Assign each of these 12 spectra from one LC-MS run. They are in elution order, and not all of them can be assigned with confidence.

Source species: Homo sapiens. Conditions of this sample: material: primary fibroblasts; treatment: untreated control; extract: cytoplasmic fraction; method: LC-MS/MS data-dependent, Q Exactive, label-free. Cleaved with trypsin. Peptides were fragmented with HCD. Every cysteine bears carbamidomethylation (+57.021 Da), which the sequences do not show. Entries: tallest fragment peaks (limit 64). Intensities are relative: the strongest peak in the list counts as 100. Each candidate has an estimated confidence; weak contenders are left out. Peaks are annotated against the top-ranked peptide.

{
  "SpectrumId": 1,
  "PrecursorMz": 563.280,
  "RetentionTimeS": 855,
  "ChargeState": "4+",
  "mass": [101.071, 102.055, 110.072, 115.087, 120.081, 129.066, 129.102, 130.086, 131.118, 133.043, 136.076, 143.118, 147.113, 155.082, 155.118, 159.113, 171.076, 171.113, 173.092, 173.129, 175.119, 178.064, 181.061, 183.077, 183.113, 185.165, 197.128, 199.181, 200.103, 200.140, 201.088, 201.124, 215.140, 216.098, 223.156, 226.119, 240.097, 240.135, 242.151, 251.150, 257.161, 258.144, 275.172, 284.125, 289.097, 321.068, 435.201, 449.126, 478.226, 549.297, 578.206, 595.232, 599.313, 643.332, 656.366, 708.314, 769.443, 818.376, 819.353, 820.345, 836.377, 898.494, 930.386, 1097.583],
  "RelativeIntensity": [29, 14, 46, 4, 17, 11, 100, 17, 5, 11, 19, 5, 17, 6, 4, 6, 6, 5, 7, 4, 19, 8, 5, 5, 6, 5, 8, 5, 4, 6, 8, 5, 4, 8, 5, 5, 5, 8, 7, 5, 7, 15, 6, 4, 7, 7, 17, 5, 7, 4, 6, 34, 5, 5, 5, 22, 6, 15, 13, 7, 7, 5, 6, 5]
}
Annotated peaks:
101.071 → imm(Q)
102.055 → imm(E)
129.102 → y1-H2O
130.086 → y1-NH3
133.043 → imm(C(cam))
147.113 → y1
183.113 → b2-NH3
200.140 → b2
257.161 → b7+++
258.144 → y2-NH3
275.172 → y2
435.201 → y3
449.126 → int(CCQ)
549.297 → b10++
578.206 → y4-NH3
595.232 → y4
643.332 → b12++
656.366 → b6
708.314 → y5
769.443 → b7
819.353 → y6-NH3
836.377 → y6
1097.583 → b10
Peptide call: AKNKDVLQAETSQQLCCQK selected as M+1 [85%]
Bonds covered: 11 of 18
Observed mass: 2249.091 Da (M+1 peak)

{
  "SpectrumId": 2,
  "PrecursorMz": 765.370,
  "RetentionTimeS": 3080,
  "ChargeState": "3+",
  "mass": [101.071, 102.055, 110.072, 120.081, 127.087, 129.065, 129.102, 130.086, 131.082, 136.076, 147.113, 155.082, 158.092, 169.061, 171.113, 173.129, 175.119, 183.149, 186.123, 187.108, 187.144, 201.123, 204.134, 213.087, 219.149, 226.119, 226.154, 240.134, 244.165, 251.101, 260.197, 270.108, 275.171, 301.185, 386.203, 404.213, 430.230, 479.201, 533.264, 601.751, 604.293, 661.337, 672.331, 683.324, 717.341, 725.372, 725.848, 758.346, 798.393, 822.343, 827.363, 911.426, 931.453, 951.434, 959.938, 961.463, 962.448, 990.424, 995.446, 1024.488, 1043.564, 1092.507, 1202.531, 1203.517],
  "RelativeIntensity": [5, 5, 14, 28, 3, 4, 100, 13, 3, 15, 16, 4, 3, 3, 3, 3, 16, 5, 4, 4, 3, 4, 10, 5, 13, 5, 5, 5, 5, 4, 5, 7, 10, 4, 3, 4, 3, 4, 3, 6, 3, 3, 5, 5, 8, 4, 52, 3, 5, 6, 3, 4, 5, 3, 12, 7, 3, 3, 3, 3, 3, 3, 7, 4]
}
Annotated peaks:
102.055 → imm(E)
120.081 → imm(F)
129.102 → y1-H2O
130.086 → y1-NH3
136.076 → imm(Y)
147.113 → y1
186.123 → y2-H2O
187.108 → y2-NH3
204.134 → y2
219.149 → a2
226.119 → int(PGA)
275.171 → y3
386.203 → y4-H2O
404.213 → y4
533.264 → y5
604.293 → y6
683.324 → b12++
717.341 → y13-NH3++
725.848 → y13++
931.453 → b9
951.434 → y18-H2O++
1024.488 → y19++
1092.507 → y10
Peptide call: FVKPGAEN[Deamidated]SRDYPDLAEEAGK [98%]
Bonds covered: 11 of 20
Observed mass: 2293.088 Da

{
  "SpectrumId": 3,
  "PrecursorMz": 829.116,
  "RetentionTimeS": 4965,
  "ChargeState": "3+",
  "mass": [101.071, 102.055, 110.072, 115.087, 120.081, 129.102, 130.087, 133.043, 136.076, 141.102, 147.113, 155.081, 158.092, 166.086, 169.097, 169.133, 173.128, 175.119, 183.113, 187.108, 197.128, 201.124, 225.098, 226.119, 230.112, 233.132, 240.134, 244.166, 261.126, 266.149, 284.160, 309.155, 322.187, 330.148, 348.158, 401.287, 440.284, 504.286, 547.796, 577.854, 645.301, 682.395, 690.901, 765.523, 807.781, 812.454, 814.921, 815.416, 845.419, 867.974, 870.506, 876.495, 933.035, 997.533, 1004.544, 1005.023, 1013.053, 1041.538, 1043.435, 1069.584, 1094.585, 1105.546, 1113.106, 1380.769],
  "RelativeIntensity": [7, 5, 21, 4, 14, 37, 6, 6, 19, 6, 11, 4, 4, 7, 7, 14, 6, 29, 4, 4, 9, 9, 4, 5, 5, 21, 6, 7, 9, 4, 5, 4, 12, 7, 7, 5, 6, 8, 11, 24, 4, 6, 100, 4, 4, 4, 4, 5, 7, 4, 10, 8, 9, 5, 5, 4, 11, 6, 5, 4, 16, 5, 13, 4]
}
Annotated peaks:
101.071 → imm(Q)
102.055 → imm(E)
133.043 → imm(C(cam))
158.092 → y1-NH3
173.128 → int(IS-CO)
175.119 → y1
183.113 → int(IS-H2O)
197.128 → b2-CH4SO
201.124 → int(IS)
233.132 → a2
261.126 → b2
284.160 → b3-CH4SO
330.148 → b3-H2O
348.158 → b3
401.287 → y3
577.854 → y10++
682.395 → y12-NH3++
690.901 → y12++
807.781 → precursor-CH4SO+++
812.454 → y14++
867.974 → y15-NH3++
870.506 → y8
876.495 → y15++
933.035 → y16++
1004.544 → y17-NH3++
1013.053 → y17++
1041.538 → b9-CH4SO
1069.584 → y18++
1105.546 → b9
1113.106 → y19++
Peptide call: M[Oxidation]ISLCLQKDPEKRPTAAELLR [99%]
Bonds covered: 11 of 20
Observed mass: 2484.326 Da

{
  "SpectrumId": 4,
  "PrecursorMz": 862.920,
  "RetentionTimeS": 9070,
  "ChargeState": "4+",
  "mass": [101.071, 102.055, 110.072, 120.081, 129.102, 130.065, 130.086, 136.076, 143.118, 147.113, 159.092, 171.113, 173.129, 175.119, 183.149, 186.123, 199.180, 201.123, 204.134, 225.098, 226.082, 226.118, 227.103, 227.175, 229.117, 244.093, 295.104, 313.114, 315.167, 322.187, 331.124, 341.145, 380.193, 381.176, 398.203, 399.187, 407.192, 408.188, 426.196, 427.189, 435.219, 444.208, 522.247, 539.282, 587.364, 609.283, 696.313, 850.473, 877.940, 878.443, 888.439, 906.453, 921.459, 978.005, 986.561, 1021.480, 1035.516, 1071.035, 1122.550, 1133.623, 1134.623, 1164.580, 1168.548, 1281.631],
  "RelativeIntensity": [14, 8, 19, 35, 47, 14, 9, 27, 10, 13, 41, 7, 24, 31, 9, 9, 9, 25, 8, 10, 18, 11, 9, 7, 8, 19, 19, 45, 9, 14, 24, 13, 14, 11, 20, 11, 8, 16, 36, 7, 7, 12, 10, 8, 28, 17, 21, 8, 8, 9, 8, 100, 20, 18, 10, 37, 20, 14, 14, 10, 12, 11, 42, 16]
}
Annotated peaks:
101.071 → imm(Q)
102.055 → imm(E)
110.072 → imm(H)
120.081 → imm(F)
136.076 → imm(Y)
143.118 → a2
159.092 → imm(W)
171.113 → b2
175.119 → y1
587.364 → y5
877.940 → y14++
878.443 → y14++ 13C
921.459 → y15++
978.005 → y16++
1035.516 → y17++
1071.035 → y18++
1122.550 → b11
Peptide call: AVTLHDQGTAQWADLSSQFYLREEDIGKNR [90%]
Bonds covered: 9 of 29
Observed mass: 3447.651 Da

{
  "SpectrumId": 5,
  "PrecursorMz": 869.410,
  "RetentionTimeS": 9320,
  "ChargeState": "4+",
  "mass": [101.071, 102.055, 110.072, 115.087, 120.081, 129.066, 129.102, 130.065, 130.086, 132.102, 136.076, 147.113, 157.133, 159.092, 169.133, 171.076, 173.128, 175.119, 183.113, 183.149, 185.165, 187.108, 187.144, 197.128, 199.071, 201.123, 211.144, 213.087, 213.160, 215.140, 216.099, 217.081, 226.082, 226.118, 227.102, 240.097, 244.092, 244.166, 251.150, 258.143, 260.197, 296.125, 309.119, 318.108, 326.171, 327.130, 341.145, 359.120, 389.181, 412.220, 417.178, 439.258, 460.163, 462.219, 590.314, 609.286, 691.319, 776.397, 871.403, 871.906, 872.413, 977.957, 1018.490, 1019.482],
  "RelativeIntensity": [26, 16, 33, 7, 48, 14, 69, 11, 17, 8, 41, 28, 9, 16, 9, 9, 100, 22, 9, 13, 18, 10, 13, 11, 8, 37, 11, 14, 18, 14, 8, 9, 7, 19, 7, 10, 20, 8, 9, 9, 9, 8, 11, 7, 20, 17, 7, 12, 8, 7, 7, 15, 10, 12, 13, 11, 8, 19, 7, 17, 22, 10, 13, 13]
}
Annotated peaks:
101.071 → imm(Q)
102.055 → imm(E)
110.072 → imm(H)
120.081 → imm(F)
129.102 → y1-H2O
130.086 → y1-NH3
147.113 → y1
159.092 → imm(W)
173.128 → a2
183.113 → b2-H2O
201.123 → b2
260.197 → y2
359.120 → int(DQD)
590.314 → y5
776.397 → y6
Peptide call: SLTDQDVNSLAAQHFESQQDLENKWSNELK [60%]
Observed mass: 3473.611 Da

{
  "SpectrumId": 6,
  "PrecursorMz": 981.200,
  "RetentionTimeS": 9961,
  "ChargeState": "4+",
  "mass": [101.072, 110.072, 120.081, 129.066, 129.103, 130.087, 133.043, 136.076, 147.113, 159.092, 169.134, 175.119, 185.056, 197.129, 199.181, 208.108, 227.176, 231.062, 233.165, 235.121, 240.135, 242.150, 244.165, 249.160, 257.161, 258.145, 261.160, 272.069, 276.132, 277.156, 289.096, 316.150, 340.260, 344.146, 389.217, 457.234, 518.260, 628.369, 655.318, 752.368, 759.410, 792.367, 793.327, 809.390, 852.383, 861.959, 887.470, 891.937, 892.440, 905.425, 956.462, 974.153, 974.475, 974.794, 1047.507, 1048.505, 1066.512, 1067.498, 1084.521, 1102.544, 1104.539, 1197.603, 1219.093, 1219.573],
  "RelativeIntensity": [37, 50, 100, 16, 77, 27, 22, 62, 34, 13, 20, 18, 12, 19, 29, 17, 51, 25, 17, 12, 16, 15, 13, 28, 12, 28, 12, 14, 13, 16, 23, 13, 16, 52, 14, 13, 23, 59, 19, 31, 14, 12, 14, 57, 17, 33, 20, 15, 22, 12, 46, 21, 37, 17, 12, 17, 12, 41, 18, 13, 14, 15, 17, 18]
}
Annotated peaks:
101.072 → imm(Q)
110.072 → imm(H)
120.081 → imm(F)
129.066 → int(AG)
129.103 → y1-H2O
130.087 → y1-NH3
133.043 → imm(C(cam))
147.113 → y1
169.134 → int(PV-CO)
197.129 → int(PV)
199.181 → int(IL-CO)
227.176 → int(IL)
231.062 → b2
235.121 → int(HP)
242.150 → int(QI)
257.161 → y2-H2O
258.145 → y2-NH3
289.096 → int(QC)
316.150 → a3
344.146 → b3
389.217 → int(IQF)
457.234 → b4
518.260 → y4
655.318 → y5
752.368 → y6
792.367 → y7-NH3
809.390 → y7
852.383 → b8
956.462 → y8
1048.505 → b10
1066.512 → y9-H2O
1067.498 → y9-NH3
1084.521 → y9
1197.603 → y10
Peptide call: DDILNGSHPVSFDKACEFAGFQCQIQFGPHNEQK selected as M+1 [90%]
Bonds covered: 13 of 33
Observed mass: 3920.771 Da (M+1 peak)

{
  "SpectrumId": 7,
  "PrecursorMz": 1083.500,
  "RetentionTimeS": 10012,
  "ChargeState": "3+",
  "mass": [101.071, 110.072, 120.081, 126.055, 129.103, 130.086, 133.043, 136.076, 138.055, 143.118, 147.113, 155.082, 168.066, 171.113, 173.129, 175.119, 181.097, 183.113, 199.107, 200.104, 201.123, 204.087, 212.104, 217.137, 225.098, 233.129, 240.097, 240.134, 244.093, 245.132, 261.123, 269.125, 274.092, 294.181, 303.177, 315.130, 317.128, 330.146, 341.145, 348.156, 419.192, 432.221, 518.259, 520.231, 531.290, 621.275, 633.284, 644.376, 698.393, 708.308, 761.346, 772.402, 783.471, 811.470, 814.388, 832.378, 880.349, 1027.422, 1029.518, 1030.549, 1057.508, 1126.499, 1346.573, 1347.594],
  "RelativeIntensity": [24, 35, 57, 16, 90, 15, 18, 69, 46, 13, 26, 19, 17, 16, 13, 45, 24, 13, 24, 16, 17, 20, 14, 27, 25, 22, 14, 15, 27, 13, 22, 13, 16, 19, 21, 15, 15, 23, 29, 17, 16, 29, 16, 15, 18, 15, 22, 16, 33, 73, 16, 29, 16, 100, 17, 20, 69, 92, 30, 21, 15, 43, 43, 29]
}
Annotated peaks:
101.071 → imm(Q)
120.081 → imm(F)
133.043 → imm(C(cam))
136.076 → imm(Y)
175.119 → y1
183.113 → b2-NH3
303.177 → y2
315.130 → int(DAQ)
317.128 → int(CVG)
330.146 → int(PYS-H2O)
348.156 → int(PYS)
419.192 → int(PYSA)
518.259 → int(PYSAV)
520.231 → y4
621.275 → y5
633.284 → int(PYSAVD)
698.393 → b7
708.308 → y6
783.471 → a8
811.470 → b8
880.349 → y8
1027.422 → y9
1126.499 → y10
1346.573 → y12
Peptide call: KALADAQIPYSAVDQ[Deamidated]ACVGYVFGDSTCGQR [65%]; else KALADAQIPYSAVDQACVGYVFGDSTCGQR selected as M+1 [25%]
Observed mass: 3247.478 Da

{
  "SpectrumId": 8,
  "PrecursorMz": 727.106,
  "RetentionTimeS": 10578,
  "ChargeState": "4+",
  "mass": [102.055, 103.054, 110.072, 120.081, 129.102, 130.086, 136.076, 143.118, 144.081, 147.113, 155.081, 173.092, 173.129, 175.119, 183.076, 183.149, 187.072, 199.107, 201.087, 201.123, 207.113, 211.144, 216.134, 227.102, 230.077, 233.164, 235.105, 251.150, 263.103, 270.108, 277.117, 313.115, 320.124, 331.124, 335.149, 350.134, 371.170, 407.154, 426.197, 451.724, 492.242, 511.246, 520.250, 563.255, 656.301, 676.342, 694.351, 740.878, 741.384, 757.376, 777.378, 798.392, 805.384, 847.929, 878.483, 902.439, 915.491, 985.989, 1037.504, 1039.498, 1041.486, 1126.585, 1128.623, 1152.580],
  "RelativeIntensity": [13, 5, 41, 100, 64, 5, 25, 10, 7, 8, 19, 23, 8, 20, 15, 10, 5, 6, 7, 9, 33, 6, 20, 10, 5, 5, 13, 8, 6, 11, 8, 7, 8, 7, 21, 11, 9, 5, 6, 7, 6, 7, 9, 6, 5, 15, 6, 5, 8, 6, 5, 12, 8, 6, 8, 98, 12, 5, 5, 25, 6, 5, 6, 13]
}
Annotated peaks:
102.055 → a1
110.072 → imm(H)
120.081 → imm(F)
173.092 → a2
173.129 → int(IS-CO)
175.119 → y1
183.076 → b2-H2O
199.107 → int(PE-CO)
201.087 → b2
201.123 → int(IS)
207.113 → int(SF-CO)
216.134 → int(SK)
227.102 → int(PE)
230.077 → int(N[Deamidated]N)
235.105 → int(SF)
251.150 → int(LH)
263.103 → int(FD)
270.108 → b3-H2O
277.117 → int(FE)
313.115 → int(N[Deamidated]NT-H2O)
320.124 → int(FDG)
331.124 → int(N[Deamidated]NT)
335.149 → y2
350.134 → int(SFD)
407.154 → int(SFDG)
451.724 → y7++
492.242 → int(SKFE)
511.246 → y8-H2O++
520.250 → y8++
563.255 → y4
676.342 → y5
740.878 → y12++
741.384 → y12++ 13C
798.392 → y13++
805.384 → y6
847.929 → y14++
902.439 → y7
985.989 → y16++
1039.498 → y8
1152.580 → y9
Peptide call: EASFDGISKFEVN[Deamidated]NTILHPEIVECR [75%]; else EASFDGISKFEVNN[Deamidated]TILHPEIVECR [25%]
Observed mass: 2904.395 Da

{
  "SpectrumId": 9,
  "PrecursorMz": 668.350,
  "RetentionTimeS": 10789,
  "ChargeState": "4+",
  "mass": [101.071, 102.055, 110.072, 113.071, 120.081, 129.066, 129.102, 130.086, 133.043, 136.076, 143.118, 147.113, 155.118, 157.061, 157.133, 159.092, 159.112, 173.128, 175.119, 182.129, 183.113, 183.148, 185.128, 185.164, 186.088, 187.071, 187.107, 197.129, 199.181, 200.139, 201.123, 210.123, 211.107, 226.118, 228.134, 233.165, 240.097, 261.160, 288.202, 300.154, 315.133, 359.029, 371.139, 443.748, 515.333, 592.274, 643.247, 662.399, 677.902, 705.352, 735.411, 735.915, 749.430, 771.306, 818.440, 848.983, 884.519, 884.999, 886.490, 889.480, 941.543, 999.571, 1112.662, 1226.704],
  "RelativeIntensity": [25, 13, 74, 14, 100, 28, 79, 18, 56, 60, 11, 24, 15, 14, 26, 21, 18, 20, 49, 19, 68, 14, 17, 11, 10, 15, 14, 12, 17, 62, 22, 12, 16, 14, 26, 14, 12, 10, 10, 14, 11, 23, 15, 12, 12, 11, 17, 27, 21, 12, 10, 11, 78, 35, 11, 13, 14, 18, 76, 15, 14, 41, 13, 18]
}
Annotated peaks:
101.071 → a1
102.055 → imm(E)
110.072 → imm(H)
120.081 → imm(F)
133.043 → imm(C(cam))
157.133 → int(LA-CO)
175.119 → y1
185.128 → int(LA)
186.088 → int(AN)
187.071 → int(GE)
200.139 → a2
210.123 → b2-H2O
211.107 → b2-NH3
228.134 → b2
288.202 → y2
371.139 → b3-NH3
443.748 → y7++
515.333 → y4
643.247 → b6-H2O
662.399 → y5
677.902 → y11++
735.411 → y12++
735.915 → y12++ 13C
749.430 → y6
771.306 → b7-H2O
848.983 → y14++
886.490 → y7
999.571 → y8
1112.662 → y9
1226.704 → y10
Peptide call: QVCSGEQLANLDKNILHSFVQLR selected as M+1 [65%]; else QVCSGEQLAN[Deamidated]LDKNILHSFVQLR [25%]
Observed mass: 2669.371 Da (M+1 peak)

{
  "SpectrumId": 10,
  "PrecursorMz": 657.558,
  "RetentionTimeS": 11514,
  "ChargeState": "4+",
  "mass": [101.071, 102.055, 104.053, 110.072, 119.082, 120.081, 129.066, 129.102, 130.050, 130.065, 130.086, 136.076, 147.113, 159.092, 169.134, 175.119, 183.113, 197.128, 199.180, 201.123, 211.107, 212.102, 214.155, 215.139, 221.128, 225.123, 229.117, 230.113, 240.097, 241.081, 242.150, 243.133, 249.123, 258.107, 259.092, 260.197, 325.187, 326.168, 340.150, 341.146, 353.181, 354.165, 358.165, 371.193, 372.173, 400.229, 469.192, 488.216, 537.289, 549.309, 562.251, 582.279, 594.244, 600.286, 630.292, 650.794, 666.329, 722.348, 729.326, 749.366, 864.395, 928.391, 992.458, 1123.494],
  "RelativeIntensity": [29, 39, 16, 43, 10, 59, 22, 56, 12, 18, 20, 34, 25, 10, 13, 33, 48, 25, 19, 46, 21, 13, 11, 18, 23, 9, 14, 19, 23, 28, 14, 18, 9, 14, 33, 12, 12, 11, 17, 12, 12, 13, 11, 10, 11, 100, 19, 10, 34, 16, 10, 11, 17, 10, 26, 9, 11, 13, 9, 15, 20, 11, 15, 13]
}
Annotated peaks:
101.071 → imm(Q)
102.055 → a1
104.053 → imm(M)
110.072 → imm(H)
175.119 → y1
201.123 → a2
211.107 → b2-H2O
229.117 → b2
340.150 → b3-H2O
353.181 → int(LEQ-H2O)
354.165 → int(EEL-H2O)
358.165 → b3
371.193 → int(LEQ)
372.173 → int(EEL)
400.229 → y3
469.192 → b4-H2O
488.216 → int(LMQD)
537.289 → y4
562.251 → y9-CH4SO++
582.279 → b5-H2O
594.244 → y9++
600.286 → b5
650.794 → y10++
666.329 → y5
729.326 → b6
749.366 → y6-CH4SO
864.395 → y7-CH4SO
928.391 → y7
992.458 → y8-CH4SO
1123.494 → y9-CH4SO
Peptide call: EVEELEQLTQQLMQDM[Oxidation]EHPQR [95%]; else EVEELEQLTQQLM[Oxidation]QDMEHPQR [5%]
Bonds covered: 11 of 20
Observed mass: 2626.203 Da

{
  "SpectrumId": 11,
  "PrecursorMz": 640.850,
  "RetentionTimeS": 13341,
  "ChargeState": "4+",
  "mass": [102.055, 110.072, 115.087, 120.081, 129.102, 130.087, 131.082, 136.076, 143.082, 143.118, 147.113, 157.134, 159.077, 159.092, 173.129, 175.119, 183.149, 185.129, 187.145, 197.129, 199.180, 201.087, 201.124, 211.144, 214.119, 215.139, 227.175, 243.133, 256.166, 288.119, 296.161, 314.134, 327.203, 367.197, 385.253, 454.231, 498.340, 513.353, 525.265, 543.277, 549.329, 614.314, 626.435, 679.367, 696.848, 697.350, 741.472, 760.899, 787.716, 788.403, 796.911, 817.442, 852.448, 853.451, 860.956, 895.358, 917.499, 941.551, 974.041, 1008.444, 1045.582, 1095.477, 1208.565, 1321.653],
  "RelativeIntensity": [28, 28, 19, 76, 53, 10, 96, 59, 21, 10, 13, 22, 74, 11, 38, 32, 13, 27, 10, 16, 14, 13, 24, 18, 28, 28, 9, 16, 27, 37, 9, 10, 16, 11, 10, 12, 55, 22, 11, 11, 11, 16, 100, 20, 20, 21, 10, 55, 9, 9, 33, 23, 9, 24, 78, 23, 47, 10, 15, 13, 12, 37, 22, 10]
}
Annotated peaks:
102.055 → imm(E)
115.087 → int(AA-CO)
129.102 → y1-H2O
130.087 → y1-NH3
131.082 → a2
136.076 → imm(Y)
143.082 → int(AA)
147.113 → y1
157.134 → int(LA-CO)
159.077 → b2
173.129 → int(LS-CO)
183.149 → int(LP-CO)
185.129 → int(LA)
199.180 → int(LL-CO)
201.087 → int(AE)
201.124 → int(LS)
211.144 → int(LP)
214.119 → int(AAA)
215.139 → int(EL-CO)
227.175 → int(LL)
243.133 → int(EL)
256.166 → int(LAA)
288.119 → b3
327.203 → int(LAAA)
454.231 → b5-H2O
513.353 → y4
525.265 → b6-H2O
543.277 → b6
549.329 → y9++
614.314 → b7
626.435 → y5
679.367 → y11++
760.899 → y12++
817.442 → y13++
852.448 → y14-NH3++
860.956 → y14++
917.499 → y15++
941.551 → y8
974.041 → y16++
Peptide call: SAELAAALLSIYMERAEDLPLRK [99%]
Bonds covered: 14 of 22
Observed mass: 2559.371 Da

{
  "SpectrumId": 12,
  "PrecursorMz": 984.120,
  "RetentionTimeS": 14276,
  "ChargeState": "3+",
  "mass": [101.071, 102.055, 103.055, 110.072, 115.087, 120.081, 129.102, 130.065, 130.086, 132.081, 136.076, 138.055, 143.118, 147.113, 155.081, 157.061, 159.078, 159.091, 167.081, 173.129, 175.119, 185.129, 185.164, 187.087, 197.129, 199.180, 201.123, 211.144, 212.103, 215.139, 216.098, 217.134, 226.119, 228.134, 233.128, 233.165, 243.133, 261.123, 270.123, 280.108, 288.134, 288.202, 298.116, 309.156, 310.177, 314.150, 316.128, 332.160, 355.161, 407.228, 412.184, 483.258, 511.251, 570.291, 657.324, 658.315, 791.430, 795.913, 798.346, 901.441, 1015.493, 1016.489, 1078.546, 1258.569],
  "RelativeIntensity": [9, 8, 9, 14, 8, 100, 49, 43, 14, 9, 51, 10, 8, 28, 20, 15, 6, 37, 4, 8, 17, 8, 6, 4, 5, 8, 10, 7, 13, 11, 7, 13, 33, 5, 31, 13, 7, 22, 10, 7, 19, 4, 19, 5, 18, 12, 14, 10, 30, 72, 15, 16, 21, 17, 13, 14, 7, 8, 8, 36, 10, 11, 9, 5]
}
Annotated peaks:
102.055 → a1
120.081 → imm(F)
129.102 → y1-H2O
130.086 → y1-NH3
136.076 → imm(Y)
147.113 → y1
155.081 → int(PG)
159.078 → int(TG)
159.091 → imm(W)
197.129 → int(LT-H2O)
212.103 → int(NP)
215.139 → int(LT)
226.119 → int(APG)
233.128 → int(YP-CO)
261.123 → int(YP)
288.134 → a2
298.116 → b2-H2O
310.177 → y2
314.150 → int(PFS-H2O)
316.128 → b2
332.160 → int(PFS)
355.161 → int(PGAE)
407.228 → y3
412.184 → int(PGAEG)
511.251 → int(PGAEGV)
570.291 → y4
657.324 → y5
798.346 → b8
901.441 → y7
1015.493 → y8
1016.489 → y8 13C
1258.569 → y10
Peptide call: EWAPGAEGVFLTGDFN[Deamidated]GWNPFSYPYK [75%]; else EWAPGAEGVFLTGDFNGWNPFSYPYK selected as M+1 [10%]
Observed mass: 2949.338 Da